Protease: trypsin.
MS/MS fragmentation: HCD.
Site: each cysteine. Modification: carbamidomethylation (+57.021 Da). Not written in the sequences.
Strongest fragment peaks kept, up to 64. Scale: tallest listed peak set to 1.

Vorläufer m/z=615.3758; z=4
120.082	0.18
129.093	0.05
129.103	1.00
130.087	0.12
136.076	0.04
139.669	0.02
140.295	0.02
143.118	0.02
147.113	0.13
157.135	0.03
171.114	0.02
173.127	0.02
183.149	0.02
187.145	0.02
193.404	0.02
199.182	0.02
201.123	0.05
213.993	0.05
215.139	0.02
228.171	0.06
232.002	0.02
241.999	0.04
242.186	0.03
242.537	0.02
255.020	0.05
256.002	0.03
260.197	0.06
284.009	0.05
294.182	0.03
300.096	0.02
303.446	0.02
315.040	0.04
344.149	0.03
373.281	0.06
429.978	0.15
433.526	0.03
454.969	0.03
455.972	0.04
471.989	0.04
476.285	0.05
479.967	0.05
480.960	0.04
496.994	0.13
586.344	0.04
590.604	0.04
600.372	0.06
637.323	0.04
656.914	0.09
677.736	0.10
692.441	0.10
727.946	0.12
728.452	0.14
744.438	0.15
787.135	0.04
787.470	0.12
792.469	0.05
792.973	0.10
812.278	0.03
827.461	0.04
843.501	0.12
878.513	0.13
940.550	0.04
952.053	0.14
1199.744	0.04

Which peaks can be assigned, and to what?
[(147.113, "y1"), (260.197, "y2"), (373.281, "y3"), (187.145, "y3²⁺"), (1199.744, "y10"), (600.372, "y10²⁺"), (656.914, "y11²⁺"), (692.441, "y12²⁺"), (727.946, "y13²⁺"), (792.469, "y14²⁺"), (878.513, "y16²⁺"), (952.053, "y17²⁺"), (677.736, "y18³⁺"), (744.438, "y20³⁺"), (787.135, "y21³⁺"), (590.604, "y21⁴⁺"), (228.171, "b2"), (129.103, "y1-H2O"), (130.087, "y1-NH3"), (242.186, "y2-H2O"), (476.285, "internal SLKF"), (120.082, "F immonium"), (728.452, "y13²⁺ 13C"), (787.470, "y21³⁺ 13C")]

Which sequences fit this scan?
VKSLKFATEAAITILRIDDLIK
ID confidence: 0.99
Lower-ranked matches: -